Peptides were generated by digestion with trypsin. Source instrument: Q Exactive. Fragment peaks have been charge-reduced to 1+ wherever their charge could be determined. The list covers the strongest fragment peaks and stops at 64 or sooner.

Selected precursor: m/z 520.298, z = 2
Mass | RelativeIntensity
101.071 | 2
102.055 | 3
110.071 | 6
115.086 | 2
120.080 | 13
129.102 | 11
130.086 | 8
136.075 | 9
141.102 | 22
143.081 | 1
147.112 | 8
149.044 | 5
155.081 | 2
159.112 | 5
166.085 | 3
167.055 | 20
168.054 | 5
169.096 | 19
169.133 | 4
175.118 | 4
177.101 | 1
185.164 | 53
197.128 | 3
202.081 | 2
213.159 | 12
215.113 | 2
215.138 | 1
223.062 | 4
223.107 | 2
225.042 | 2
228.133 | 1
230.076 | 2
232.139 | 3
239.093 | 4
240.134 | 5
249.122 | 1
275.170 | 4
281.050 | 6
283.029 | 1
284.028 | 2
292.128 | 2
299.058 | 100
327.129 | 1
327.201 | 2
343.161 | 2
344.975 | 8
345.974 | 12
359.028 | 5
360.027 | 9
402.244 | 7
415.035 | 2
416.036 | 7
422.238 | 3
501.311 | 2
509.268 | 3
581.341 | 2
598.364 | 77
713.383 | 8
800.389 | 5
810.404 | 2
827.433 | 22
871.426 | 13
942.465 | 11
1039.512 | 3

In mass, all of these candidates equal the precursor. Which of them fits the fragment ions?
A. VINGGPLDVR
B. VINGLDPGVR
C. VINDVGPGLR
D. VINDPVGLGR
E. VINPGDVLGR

The answer is VINDPVGLGR, option D. Matched b and y fragment ions: 5 for A, 5 for B, 6 for C, 8 for D and 6 for E.

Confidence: very high, 99%
What each peak is: 175.118: y1, 185.164: a2, 213.159: b2, 215.113: y2-NH3, 228.133: int(GLG), 232.139: y2, 327.129: int(NDP), 327.201: b3, 343.161: int(IND), 402.244: y4, 501.311: y5, 581.341: y6-NH3, 598.364: y6, 810.404: y8-NH3, 827.433: y8